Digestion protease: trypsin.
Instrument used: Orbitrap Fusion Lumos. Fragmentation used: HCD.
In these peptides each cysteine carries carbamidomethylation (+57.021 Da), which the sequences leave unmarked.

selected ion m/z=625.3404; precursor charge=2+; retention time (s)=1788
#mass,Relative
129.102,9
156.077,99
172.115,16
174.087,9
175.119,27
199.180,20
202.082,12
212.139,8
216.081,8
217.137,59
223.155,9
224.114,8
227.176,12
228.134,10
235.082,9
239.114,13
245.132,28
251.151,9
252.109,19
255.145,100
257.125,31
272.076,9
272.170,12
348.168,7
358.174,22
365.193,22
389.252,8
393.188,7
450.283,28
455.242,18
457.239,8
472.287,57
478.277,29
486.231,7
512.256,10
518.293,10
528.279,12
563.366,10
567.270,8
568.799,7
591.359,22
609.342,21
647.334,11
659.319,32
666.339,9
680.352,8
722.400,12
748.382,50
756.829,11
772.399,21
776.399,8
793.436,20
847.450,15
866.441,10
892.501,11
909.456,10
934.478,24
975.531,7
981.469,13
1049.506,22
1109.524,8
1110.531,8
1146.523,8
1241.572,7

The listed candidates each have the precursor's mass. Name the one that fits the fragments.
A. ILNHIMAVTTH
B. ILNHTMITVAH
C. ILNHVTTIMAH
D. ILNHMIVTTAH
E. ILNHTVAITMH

Which one? A, ILNHIMAVTTH.

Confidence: 99%
Peak assignments: y1 156.08, y6 659.32, y2 257.13, b4 478.28, a4 450.28, int(LNH) 365.19, y3 358.17, b5 591.36, y7 772.40, a2 199.18, b7 793.44, y2-H2O 239.11, b6 722.40, b2 227.18, y5 528.28, b8 892.50, y8 909.46, a5 563.37, y9++ 512.26, y4 457.24, b9-H2O 975.53, y10++ 568.80